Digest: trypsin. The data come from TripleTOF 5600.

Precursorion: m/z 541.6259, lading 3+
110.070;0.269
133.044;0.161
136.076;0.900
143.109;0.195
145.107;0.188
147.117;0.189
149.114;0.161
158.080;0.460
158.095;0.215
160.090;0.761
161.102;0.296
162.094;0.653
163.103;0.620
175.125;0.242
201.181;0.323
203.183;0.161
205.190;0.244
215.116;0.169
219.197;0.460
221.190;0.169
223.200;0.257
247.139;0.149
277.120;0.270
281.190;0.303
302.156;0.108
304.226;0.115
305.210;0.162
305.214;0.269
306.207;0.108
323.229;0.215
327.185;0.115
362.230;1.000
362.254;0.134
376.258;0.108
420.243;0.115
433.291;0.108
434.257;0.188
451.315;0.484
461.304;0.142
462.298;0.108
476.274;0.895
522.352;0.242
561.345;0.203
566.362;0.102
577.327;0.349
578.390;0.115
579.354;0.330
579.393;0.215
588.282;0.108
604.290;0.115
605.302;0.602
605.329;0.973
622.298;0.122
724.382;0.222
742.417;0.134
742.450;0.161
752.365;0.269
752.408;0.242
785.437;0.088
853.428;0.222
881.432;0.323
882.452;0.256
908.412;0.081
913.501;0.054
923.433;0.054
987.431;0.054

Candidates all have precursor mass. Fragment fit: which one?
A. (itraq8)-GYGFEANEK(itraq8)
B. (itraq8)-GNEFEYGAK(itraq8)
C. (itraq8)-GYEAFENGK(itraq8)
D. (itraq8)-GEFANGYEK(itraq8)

B ((itraq8)-GNEFEYGAK(itraq8)).

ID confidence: fairly high
Ion assignments: b_1+ 362.230; b_3+ 605.329; Imm-Y 136.076; b_2+ 476.274; y_1+ 451.315; a_3+ 577.327; b_5+ 881.432; y_2+ 522.352; a_5+ 853.428; cleaved tag 305.210; y_4+ 742.450; b_3-NH3+ 588.282